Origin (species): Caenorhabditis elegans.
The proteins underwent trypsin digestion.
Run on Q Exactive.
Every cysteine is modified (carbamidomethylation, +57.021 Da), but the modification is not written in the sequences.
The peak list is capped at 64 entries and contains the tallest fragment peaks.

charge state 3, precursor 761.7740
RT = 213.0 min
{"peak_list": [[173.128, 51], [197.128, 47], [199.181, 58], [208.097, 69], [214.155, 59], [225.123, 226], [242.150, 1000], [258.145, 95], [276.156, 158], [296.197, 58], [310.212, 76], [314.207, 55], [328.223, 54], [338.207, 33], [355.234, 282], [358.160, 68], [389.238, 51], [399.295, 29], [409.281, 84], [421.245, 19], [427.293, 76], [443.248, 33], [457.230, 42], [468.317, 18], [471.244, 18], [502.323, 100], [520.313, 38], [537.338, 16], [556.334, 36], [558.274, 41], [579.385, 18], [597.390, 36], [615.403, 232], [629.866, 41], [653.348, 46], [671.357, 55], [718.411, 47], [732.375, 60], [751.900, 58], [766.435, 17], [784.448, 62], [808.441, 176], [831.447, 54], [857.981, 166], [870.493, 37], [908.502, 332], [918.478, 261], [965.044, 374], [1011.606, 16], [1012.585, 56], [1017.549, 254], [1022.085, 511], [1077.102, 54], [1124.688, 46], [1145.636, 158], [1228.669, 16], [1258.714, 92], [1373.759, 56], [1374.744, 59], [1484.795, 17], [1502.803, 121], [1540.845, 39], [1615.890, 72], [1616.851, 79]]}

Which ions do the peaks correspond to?
214.155 (a2); 225.123 (b2-17); 242.150 (b2); 258.145 (y2-18); 276.156 (y2); 296.197 (internal ITV-18); 310.212 (internal IIT-18); 314.207 (internal ITV); 328.223 (internal IIT); 338.207 (b3-17); 355.234 (b3); 358.160 (internal IED); 389.238 (y3); 427.293 (internal IITV); 443.248 (internal TVIE); 457.230 (internal VIED); 468.317 (b4); 471.244 (internal IEDL); 502.323 (y4); 629.866 (y11^2+); 732.375 (y6); 751.900 (y13^2+); 808.441 (y14^2+); 831.447 (y7); 857.981 (y15^2+); 908.502 (y16^2+); 918.478 (y8); 965.044 (y17^2+); 1012.585 (y18-18^2+); 1017.549 (y9); 1077.102 (y19-17^2+); 1145.636 (y10); 1258.714 (y11); 1373.759 (y12); 1484.795 (y13-18); 1502.803 (y13); 1615.890 (y14)

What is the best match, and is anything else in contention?
LQIITVIEDLKVSVDDLIEK (prob. 0.99)

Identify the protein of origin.
Probable elongation factor 1-beta/1-delta 1 (eef-1B.1, P34460), residues 174 to 193 (other genes whose proteins hold it: 1).

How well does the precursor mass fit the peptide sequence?
Calculation gives m/z 761.7734, hence an error of +0.7 ppm.

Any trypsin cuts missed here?
1 in total, after K11.

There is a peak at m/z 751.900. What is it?
The peak at m/z 751.900 is y13^2+: the last 13 residues (EDLKVSVDDLIEK), charge 2+.